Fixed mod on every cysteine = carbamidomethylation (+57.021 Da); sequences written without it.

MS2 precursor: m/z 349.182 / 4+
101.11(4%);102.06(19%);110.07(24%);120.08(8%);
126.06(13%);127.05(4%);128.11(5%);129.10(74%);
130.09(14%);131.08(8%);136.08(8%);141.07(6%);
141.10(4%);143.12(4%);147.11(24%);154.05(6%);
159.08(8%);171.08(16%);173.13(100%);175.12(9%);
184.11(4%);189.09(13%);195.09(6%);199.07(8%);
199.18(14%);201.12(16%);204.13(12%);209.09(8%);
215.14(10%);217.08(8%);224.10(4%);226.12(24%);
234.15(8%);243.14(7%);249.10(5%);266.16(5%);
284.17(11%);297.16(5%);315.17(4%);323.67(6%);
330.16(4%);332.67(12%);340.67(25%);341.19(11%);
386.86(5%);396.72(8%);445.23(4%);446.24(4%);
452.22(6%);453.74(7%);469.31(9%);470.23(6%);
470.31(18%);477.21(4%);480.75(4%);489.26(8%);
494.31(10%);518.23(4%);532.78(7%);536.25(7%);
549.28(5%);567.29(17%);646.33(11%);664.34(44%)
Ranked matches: {"SLESANKPPEGHK": "very strong"}
Modified residues: none
Formula: C59H96N18O21
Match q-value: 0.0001
Protein: Superkiller protein 3 (SKI3, P17883)
Protein positions: 336-348
Precursor neutral mass: 1392.699 Da
Order not shown by the fragments: S1-L2, P9-G11
Fragment annotation: y1 (147.11), y2 (284.17), y5 (567.29), y6 (664.34), y6^2 (332.67), y7^2 (396.72), y8^2 (453.74), y9^2 (489.26), y10^2 (532.78), b2 (201.12), b3 (330.16), y1-H2O (129.10), y1-NH3 (130.09), y2-H2O (266.16), y5-H2O (549.28), y6-H2O (646.33), y6-H2O^2 (323.67), y8-NH3^2 (445.23), y9-NH3^2 (480.75), a2 (173.13), internal SA-CO (131.08), internal SA-H2O (141.07), internal SA (159.08), internal ES-CO (189.09), internal ES-H2O (199.07), internal ES (217.08), internal NK (243.14), K immonium (101.11), E immonium (102.06), H immonium (110.07)

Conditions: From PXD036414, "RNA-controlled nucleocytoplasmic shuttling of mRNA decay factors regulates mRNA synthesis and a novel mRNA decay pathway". Sample from Saccharomyces cerevisiae. The study asks how nucleocytoplasmic shuttling of the yeast mRNA decay factor Xrn1, imported by the karyopherin Kap120 through two nuclear localization sequences, controls mRNA synthesis and decay. Proteomics runs profile the interactome of FLAG-tagged Xrn1 purified from yeast. The sample: treatment: anti-FLAG pull-down (bait Xrn1-FLAG); extract: SDS-PAGE in-gel tryptic digest. Enzymatic digestion was performed using trypsin. Spectra were recorded on Q Exactive using HCD fragmentation.